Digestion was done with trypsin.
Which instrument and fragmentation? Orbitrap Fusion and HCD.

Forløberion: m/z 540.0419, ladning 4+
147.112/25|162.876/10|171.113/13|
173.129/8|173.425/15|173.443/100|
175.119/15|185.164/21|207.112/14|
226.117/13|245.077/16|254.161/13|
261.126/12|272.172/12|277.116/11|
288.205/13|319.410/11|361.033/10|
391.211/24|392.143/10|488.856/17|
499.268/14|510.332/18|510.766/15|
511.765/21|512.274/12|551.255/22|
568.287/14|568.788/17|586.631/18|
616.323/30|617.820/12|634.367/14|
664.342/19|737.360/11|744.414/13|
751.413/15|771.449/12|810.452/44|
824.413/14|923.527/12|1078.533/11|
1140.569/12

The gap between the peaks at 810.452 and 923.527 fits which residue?
The interval measures 113.075 and matches leucine or isoleucine (L/I), residue mass 113.084.

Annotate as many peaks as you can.
y1 147.112
y4 510.332
y7 810.452
y8 923.527
b3 391.211
b5 616.323
b6 744.414
b8²⁺ 510.766
b9²⁺ 568.287
b10²⁺ 617.820
b14²⁺ 824.413
a2 207.112
b9²⁺ M+1 568.788

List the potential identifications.
AYRPQKFEDVIGQDHIIK, probability 0.99